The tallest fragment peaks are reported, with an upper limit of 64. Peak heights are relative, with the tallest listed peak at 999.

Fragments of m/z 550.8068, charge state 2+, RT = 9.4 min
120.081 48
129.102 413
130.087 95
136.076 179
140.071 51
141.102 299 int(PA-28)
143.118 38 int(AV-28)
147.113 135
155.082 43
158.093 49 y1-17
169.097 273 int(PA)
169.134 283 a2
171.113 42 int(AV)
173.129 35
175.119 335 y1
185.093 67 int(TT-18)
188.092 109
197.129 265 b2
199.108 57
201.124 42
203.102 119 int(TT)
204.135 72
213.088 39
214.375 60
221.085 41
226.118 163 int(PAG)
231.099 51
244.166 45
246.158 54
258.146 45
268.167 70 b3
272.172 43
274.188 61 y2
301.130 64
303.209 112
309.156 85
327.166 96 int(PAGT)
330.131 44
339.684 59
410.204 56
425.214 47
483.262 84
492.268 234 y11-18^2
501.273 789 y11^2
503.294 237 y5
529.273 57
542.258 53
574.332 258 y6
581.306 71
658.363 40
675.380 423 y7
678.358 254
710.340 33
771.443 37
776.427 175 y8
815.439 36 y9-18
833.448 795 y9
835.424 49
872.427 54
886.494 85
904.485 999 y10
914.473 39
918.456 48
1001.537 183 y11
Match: VPAGTTAGTAVR, probability 0.99
Calculated mass: 1099.5986 Da
Mass error: +0.4 ppm
Bond coverage: 9 of 11
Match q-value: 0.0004
Precursor neutral mass: 1099.599 Da
Order not fixed by the main ion series: G8-A10

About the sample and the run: The enzyme used for digestion was trypsin. Fragment spectra were generated by HCD and measured on Q Exactive HF.